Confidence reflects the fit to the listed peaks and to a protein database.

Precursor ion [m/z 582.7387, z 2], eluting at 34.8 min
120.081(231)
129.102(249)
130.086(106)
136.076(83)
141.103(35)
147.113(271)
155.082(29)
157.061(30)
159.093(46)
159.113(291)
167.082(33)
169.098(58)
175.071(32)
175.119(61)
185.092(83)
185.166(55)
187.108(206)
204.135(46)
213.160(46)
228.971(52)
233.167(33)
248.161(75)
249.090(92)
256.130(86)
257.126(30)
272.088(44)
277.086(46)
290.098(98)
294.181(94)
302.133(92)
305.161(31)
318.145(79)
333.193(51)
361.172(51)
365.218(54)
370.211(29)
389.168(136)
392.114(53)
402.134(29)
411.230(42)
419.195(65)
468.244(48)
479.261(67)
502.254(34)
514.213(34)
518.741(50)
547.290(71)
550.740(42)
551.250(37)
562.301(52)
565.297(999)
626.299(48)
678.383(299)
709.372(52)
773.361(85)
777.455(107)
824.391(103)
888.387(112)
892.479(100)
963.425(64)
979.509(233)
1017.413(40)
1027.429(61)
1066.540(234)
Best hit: M[+15.9949]EDFM[+15.9949]NAFK
Conf.: 0.99
Other candidates: -
Modifications: oxidation on M1 and oxidation on M5
Chemical formula: C50H73N11O17S2
Calculated mass: 1163.4627 Da
Precursor error: +0.1 ppm
Intensity explained: 28%
Bond coverage: 7 of 8
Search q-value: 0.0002
Measured neutral mass: 1163.463 Da
What each peak is:
m/z 147.113: y1+
m/z 294.181: y2+
m/z 365.218: y3+
m/z 479.261: y4+
m/z 626.299: y5+
m/z 773.361: y6+
m/z 888.387: y7+
m/z 277.086: b2+
m/z 392.114: b3+
m/z 129.102: y1-H2O+
m/z 130.086: y1-NH3+
m/z 562.301: y5-CH4SO+
m/z 709.372: y6-CH4SO+
m/z 824.391: y7-CH4SO+
m/z 249.090: a2+
m/z 550.740: precursor-CH4SO++
m/z 120.081: imm. F
Probable co-eluting peptide: VSSDVLPGYTK (2+, m/z 583.31): b2+ 187.108, y2+ 248.161, b4+ 389.168, y4+ 468.244, y5+ 565.297, y6+ 678.383, y7+ 777.455, y8+ 892.479, y9+ 979.509, y10+ 1066.540

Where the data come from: Conditions of this sample: organism: Metallosphaera javensis; material: whole cells; treatment: none (host monoculture). Digest: trypsin. MS2 spectra: HCD, acquired on Orbitrap Exploris 480.